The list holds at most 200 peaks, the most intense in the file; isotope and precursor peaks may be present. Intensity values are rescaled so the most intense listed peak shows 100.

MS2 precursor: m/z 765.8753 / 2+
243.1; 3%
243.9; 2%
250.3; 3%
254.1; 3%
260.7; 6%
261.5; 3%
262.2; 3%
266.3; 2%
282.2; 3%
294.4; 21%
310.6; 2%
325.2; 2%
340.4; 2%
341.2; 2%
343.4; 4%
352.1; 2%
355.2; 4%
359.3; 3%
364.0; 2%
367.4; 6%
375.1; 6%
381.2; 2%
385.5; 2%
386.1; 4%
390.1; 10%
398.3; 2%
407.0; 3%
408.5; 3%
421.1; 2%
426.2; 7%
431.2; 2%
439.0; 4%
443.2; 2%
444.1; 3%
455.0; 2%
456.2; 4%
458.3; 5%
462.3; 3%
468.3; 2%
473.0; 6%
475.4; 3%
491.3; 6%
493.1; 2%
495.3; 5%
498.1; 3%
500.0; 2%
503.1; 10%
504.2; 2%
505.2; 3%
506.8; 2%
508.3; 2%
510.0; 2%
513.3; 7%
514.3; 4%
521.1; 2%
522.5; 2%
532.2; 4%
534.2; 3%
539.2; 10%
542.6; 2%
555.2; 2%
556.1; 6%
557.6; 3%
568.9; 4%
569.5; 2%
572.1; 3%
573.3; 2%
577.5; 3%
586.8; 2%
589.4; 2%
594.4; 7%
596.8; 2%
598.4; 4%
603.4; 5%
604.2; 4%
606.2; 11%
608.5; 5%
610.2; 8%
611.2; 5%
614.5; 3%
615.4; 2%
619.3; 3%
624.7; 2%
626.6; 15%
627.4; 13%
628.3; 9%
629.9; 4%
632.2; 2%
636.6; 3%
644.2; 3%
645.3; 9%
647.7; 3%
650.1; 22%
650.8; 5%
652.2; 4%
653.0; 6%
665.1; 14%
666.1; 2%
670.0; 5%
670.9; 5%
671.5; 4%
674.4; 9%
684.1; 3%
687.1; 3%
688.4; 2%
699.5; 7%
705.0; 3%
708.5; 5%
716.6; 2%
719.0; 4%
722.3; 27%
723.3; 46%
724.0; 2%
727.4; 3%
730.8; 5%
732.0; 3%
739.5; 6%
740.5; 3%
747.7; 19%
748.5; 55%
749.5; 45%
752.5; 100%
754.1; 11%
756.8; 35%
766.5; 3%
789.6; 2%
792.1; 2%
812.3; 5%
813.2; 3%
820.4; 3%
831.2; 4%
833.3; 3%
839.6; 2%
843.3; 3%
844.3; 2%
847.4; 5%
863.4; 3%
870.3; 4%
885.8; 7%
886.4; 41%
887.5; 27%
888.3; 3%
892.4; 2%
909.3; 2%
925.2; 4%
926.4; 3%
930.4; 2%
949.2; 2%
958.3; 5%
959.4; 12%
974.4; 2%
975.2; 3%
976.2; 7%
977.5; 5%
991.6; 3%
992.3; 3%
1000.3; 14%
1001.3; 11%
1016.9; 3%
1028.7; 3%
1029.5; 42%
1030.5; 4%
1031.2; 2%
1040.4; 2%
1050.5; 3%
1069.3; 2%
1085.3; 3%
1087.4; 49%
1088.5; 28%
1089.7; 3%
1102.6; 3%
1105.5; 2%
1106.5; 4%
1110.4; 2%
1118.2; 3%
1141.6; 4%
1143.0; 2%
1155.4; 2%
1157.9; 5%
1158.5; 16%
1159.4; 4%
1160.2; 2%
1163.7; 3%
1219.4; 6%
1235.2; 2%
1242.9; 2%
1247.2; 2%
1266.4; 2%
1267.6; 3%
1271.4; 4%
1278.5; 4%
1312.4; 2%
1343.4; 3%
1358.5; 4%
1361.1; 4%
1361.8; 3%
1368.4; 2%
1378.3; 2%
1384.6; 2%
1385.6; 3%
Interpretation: DGSLASNPYSGDLTK[Label:13C(6)]
Match confidence: very strong, 99%
Alternatives: n/a
Mods: a heavy SILAC label on K15
Chemical formula: C58[13C]6H101N17O26
Calculated mass: 1529.7305 Da
Precursor mass error: +3.6 ppm
Intensity explained: 21%
Cleavages seen: 7 of 14
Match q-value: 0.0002
Explained peaks:
* 254.1 = y2
* 426.2 = b5-H2O
* 444.1 = b5
* 503.1 = a6
* 539.2 = y5
* 626.6 = y6
* 645.3 = b7
* 756.8 = precursor-H2O 2+
* 886.4 = y8
* 887.5 = y8 isotope
* 974.4 = b10-H2O
* 992.3 = b10
* 1000.3 = y9
* 1087.4 = y10
* 1088.5 = y10 isotope
* 1158.5 = y11
* 1159.4 = y11 isotope

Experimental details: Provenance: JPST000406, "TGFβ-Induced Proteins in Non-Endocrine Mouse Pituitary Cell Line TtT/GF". The material is from Mus musculus. The sample: strain: TtT/GF; material: cultured cells; silac mix: vehicle (light) and SB431542 TGFβ receptor I inhibitor (heavy); fraction: fraction 1. The enzyme used for digestion was trypsin. What were the spectra measured on? LTQ Orbitrap. Fragment masses are of low resolution, good to about 0.5 m/z.